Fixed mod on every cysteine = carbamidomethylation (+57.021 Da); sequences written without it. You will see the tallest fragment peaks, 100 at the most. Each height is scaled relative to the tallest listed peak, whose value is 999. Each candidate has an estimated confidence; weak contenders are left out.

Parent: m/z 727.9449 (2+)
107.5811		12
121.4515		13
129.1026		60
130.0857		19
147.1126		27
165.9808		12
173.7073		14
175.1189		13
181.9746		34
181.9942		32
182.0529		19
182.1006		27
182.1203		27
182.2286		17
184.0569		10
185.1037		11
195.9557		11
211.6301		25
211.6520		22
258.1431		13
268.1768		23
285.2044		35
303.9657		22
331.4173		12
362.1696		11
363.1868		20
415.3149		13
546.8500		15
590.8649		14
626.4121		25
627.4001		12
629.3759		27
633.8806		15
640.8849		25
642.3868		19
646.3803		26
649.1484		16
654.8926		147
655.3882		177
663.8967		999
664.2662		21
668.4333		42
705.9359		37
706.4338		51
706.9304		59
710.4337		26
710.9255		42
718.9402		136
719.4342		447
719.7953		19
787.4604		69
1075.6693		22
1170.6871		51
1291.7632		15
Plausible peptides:
- KRLNRPLTLSEK (90%)
Modifications: none | Precursor mass error: +1.6 ppm | Share of listed intensity explained: 75% | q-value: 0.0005 | Protein: Aconitate hydratase, mitochondrial (Aco2, Q99KI0) | Species: Mus musculus | Neutral mass: 1453.875 Da | Residues the ladder does not order: L3-R5, P6-L9, S10-E11
Matched peaks:
y1-H2O	129.1026
y1-NH3	130.0857
y1	147.1126
y2-H2O	258.1431
b2-NH3	268.1768
b2	285.2044
y3	363.1868
b9++	546.8500
b11-NH3++	646.3803
b11++	654.8926
y11-NH3++	655.3882
y11++	663.8967
b5	668.4333
prec-H2O++	718.9402
prec-NH3++	719.4342
y7	787.4604
b9-NH3	1075.6693
y10	1170.6871
b11-NH3	1291.7632

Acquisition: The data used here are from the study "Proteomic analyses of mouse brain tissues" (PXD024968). organism=Mus musculus. Digestion enzyme: trypsin. MS/MS on Q Exactive HF, fragmentation by HCD.